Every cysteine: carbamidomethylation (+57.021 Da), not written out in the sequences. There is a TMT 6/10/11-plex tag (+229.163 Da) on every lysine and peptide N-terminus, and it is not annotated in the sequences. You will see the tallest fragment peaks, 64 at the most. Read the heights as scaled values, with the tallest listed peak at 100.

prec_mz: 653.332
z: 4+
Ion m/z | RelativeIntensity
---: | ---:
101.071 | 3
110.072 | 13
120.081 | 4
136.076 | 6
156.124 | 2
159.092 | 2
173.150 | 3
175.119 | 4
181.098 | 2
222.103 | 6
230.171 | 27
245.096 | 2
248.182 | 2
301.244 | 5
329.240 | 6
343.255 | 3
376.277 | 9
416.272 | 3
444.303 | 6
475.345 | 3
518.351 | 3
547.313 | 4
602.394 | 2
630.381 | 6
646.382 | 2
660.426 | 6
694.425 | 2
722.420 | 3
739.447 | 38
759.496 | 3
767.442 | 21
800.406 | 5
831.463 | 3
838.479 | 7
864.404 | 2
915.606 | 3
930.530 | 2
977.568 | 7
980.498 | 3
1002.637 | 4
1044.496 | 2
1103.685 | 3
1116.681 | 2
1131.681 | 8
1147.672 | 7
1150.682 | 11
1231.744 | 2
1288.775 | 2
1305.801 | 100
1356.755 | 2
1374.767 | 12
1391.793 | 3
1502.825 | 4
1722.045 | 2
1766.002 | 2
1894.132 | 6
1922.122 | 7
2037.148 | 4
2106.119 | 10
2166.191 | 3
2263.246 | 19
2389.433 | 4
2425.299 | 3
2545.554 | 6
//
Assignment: LKNTSEQDQPM[Oxidation]GGWEM[Oxidation]IR (0.90)
PTMs: oxidation on M11 and oxidation on M16
Matched intensity: 18%
Cleavages seen: 8 of 17
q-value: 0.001
Assignments: imm Q at 101.071, imm W at 159.092, y1 at 175.119, intact tag at 230.171, b1 at 343.255, y7-CH4SO at 800.406, y7 at 864.404, b4 at 915.606, b5 at 1002.637, y9-CH4SO at 1044.496, a6 at 1103.685, b6 at 1131.681, b8-H2O at 1356.755, b8 at 1374.767, b9 at 1502.825

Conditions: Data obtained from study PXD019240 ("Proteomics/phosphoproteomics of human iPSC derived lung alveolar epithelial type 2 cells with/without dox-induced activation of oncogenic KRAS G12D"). The sample analysed here came from Homo sapiens. Human iPSC-derived alveolar epithelial type 2 cells (iAEC2s) engineered with a doxycycline-inducible oncogenic KRAS G12D cassette were used to model the earliest events of lung adenocarcinoma initiation. Dox-exposed and vehicle-exposed cells were compared by TMT-labelled deep proteomics and phosphoproteomics; all eight samples were pooled in one TMT set, so every run holds both conditions. The sample: strain: iPSC line with NKX2-1 GFP and SFTPC tdTomato reporters; material: iPSC-derived alveolar epithelial type 2 cells; genotype: doxycycline-inducible KRAS G12D in AAVS1; extract: whole proteome; tmt mix: doxycycline vs vehicle. The protease here was trypsin. Spectra from Q Exactive HF-X. Peaks come from MaxQuant's processed lists, in which most multiply charged fragments are given as 1+.